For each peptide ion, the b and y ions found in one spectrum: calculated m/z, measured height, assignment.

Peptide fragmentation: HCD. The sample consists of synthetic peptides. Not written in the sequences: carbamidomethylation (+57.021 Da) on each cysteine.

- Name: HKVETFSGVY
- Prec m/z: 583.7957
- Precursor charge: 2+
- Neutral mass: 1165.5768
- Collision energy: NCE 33
MZ,norm. int. %,ion
182.081,87,y1
266.161,16,b2
281.150,17,y2
365.230,10,b3
371.698,1,b6++
415.214,3,b7++
443.725,33,b8++
493.259,8,b9++
494.272,12,b4
595.320,9,b5
742.388,16,b6
829.420,10,b7
886.442,100,b8
985.510,25,b9

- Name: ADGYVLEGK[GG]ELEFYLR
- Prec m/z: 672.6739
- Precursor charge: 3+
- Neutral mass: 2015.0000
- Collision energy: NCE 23
MZ,norm. int. %,ion
175.119,5,y1
187.071,20,b2
244.093,9,b3
288.203,6,y2
299.671,2,y4++
364.192,1,y5++
407.156,17,b4
420.734,4,y6++
451.266,15,y3
485.256,1,y7++
506.225,17,b5
524.259,2,b9++
588.780,4,b10++
598.335,34,y4
606.325,5,y8++
619.309,9,b6
634.835,36,y9++
645.322,7,b11++
699.357,28,y10++
709.844,7,b12++
727.377,35,y5
748.351,8,b7
755.899,100,y11++
783.378,3,b13++
805.433,94,y12++
840.461,15,y6
886.965,13,y13++
915.475,56,y14++
969.504,10,y7
972.989,14,y15++
1047.510,2,b9
1176.553,5,b10
1268.663,3,y9
1397.706,1,y10

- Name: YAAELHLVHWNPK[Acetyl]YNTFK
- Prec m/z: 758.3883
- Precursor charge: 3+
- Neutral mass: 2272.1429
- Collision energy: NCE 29
MZ,norm. int. %,ion
147.113,24,y1
235.108,62,b2
294.181,15,y2
306.145,18,b3
395.229,4,y3
435.187,16,b4
470.250,56,y7++
509.272,16,y4
517.775,19,b9++
548.271,4,b5
610.814,10,b10++
620.311,3,y9++
667.836,37,b11++
672.335,21,y5
685.330,15,b6
688.841,17,y10++
738.375,5,y11++
794.917,14,y12++
798.414,17,b7
801.415,21,b13++
842.441,10,y6
863.447,56,y13++
897.483,21,b8
919.989,36,y14++
939.493,100,y7
984.510,27,y15++
990.492,5,b16++
1020.029,73,y16++
1034.542,19,b9
1053.536,46,y8
1055.547,26,y17++
1239.616,21,y9
1334.664,9,b11
1376.675,23,y10
1475.743,5,y11

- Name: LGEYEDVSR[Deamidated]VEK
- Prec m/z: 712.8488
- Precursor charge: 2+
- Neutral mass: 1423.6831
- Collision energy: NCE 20
MZ,norm. int. %,ion
147.113,32,y1
171.113,30,b2
276.155,39,y2
300.155,85,b3
375.224,35,y3
463.219,49,b4
532.309,21,y4
563.275,20,y9++
592.261,51,b5
619.341,100,y5
627.796,36,y10++
656.307,26,y11++
707.288,31,b6
718.409,43,y6
806.357,43,b7
833.436,97,y7
893.389,8,b8
962.479,96,y8
1050.474,12,b9
1125.542,79,y9
1149.542,19,b10
1254.585,8,y10
1278.585,17,b11
1311.606,23,y11

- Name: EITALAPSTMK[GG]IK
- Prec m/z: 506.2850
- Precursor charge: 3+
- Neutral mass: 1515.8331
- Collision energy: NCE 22
MZ,norm. int. %,ion
147.113,5,y1
243.134,9,b2
260.197,4,y2
317.191,3,y4++
344.182,2,b3
367.715,4,y5++
415.219,4,b4
459.758,100,y7++
495.276,66,y8++
502.335,11,y3
528.303,6,b5
551.818,19,y9++
587.337,16,y10++
599.340,11,b6
633.375,13,y4
637.860,29,y11++
734.423,9,y5
821.455,10,y6
918.508,32,y7
989.545,5,y8

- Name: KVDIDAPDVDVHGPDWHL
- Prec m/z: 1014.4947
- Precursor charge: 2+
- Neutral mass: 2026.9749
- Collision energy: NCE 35
MZ,norm. int. %,ion
132.102,19,y1
228.171,16,b2
269.161,100,y2
343.198,76,b3
455.240,38,y3
456.282,28,b4
571.309,35,b5
642.346,28,b6
667.320,33,y5
724.341,96,y6
729.344,9,y13++
787.378,8,b15++
843.400,9,y15++
854.425,11,b8
861.400,68,y7
948.947,6,b17++
960.469,47,y8
1068.521,16,b10
1075.496,14,y9
1167.589,6,b11
1174.564,15,y10
1289.591,6,y11
1304.648,6,b12
1386.644,31,y12
1457.681,15,y13
1572.708,6,y14

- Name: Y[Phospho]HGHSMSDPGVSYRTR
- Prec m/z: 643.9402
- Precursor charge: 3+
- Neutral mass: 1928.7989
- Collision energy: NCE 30
MZ,norm. int. %,ion
175.119,1,y1
381.096,12,b2
438.117,2,b3
468.257,100,y8++
575.176,3,b4
634.806,1,y11++
662.208,1,b5
678.322,4,y12++
682.363,1,y5
746.852,3,y13++
775.362,11,y14++
793.249,1,b6
935.506,5,y8
995.308,23,b8

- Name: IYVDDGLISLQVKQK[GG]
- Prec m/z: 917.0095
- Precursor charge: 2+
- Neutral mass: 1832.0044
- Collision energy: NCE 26
MZ,norm. int. %,ion
261.156,22,y1
277.155,37,b2
376.223,7,b3
389.214,16,y2
491.250,9,b4
517.309,39,y3
606.277,12,b5
616.378,23,y4
663.298,16,b6
729.402,9,y12++
744.436,23,y5
776.383,32,b7
778.936,23,y13++
857.520,20,y6
860.467,20,y14++
889.467,20,b8
944.552,100,y7
976.499,4,b9
1057.636,51,y8
1170.720,6,y9
1217.641,6,b11
1227.742,25,y10
1316.710,10,b12
1342.769,8,y11
1457.796,16,y12
1556.864,8,y13
1572.863,9,b14

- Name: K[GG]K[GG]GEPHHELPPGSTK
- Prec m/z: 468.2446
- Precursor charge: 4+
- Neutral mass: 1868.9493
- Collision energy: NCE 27
MZ,norm. int. %,ion
147.113,2,y1
243.145,1,b2++
245.137,3,y5++
248.160,2,y2
293.663,61,y6++
335.193,3,y3
336.177,3,b4++
391.192,5,b8+++
392.214,15,y4
400.544,7,y11+++
428.886,10,b9+++
453.233,1,b6++
461.237,4,b10+++
483.256,5,y9++
485.283,3,b2
489.267,73,y5
521.763,6,b7++
551.786,1,y10++
600.312,16,y11++
642.826,100,b9++
671.347,6,b4
691.352,2,b10++
693.344,6,y13++
699.404,2,y7
768.400,1,b5
828.446,2,y8
905.459,3,b6
965.505,2,y9

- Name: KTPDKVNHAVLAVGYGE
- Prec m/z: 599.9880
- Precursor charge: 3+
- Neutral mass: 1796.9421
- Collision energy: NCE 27
MZ,norm. int. %,ion
115.579,1,b2++
148.060,45,y1
205.082,83,y2
230.150,7,b2
368.145,11,y3
425.167,8,y4
496.270,5,b9++
524.235,5,y5
545.804,13,b10++
602.346,23,b11++
637.864,52,b12++
687.399,32,b13++
715.909,100,b14++
783.436,15,b7
797.441,35,b15++
825.952,21,b16++

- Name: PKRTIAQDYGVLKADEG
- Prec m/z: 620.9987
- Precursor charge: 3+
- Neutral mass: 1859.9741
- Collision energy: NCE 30
MZ,norm. int. %,ion
205.082,6,y2
226.155,2,b2
260.124,11,y5++
298.698,4,b5++
320.109,2,y3
334.216,11,b6++
398.245,40,b7++
455.759,100,b8++
476.243,4,y9++
519.241,28,y5
537.291,66,b9++
565.801,36,b10++
597.786,4,y11++
615.336,74,b11++
632.325,57,y6
667.425,17,b6
671.878,21,b12++
731.393,17,y7
735.925,4,b13++
771.444,6,b14++
788.415,77,y8
795.484,13,b7
818.420,4,y15++
828.957,13,b15++
882.468,6,y16++
893.478,9,b16++
910.510,32,b8
951.478,19,y9
1066.505,17,y10
1073.574,4,b9
1130.595,9,b10
1229.664,4,b11

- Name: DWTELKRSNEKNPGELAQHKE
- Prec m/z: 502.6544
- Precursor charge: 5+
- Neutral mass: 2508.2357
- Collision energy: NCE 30
MZ,norm. int. %,ion
148.060,34,y1
271.140,3,y4++
276.155,28,y2
302.114,43,b2
306.659,16,y5++
336.842,43,y9+++
363.201,25,y6++
374.856,6,y10+++
403.161,4,b3
413.214,29,y3
427.722,4,y7++
456.233,16,y8++
504.759,100,y9++
541.273,19,y4
561.781,29,y10++
595.624,18,b15+++
612.310,43,y5
622.326,9,y16+++
630.304,6,b10++
633.318,13,b16+++
660.020,46,y17+++
694.352,35,b11++
703.035,10,y18+++
725.394,22,y6
751.373,9,b12++
854.437,7,y7
911.458,7,y8

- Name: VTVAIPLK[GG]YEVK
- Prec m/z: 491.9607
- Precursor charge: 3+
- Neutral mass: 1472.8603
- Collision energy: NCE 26
MZ,norm. int. %,ion
147.113,5,y1
201.123,29,b2
246.181,8,y2
300.192,2,b3
371.229,12,b4
375.224,2,y3
390.716,3,y5++
484.313,8,b5
495.785,100,y7++
538.287,16,y4
552.327,18,y8++
581.366,3,b6
587.845,5,y9++
637.379,15,y10++
687.903,8,y11++
780.425,13,y5
893.509,5,y6
990.562,53,y7
1103.646,3,y8
1174.683,4,y9

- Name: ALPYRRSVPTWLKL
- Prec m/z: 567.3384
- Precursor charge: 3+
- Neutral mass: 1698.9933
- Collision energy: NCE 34
MZ,norm. int. %,ion
132.102,11,y1
185.128,6,b2
260.197,34,y2
373.281,2,y3
379.234,2,y6++
422.743,3,b7++
472.277,5,b8++
520.804,2,b9++
571.327,48,b10++
601.346,1,b5
664.367,100,b11++
720.909,72,b12++
757.461,2,y6
758.443,7,y12++
784.957,28,b13++
1141.648,1,b10
1327.727,2,b11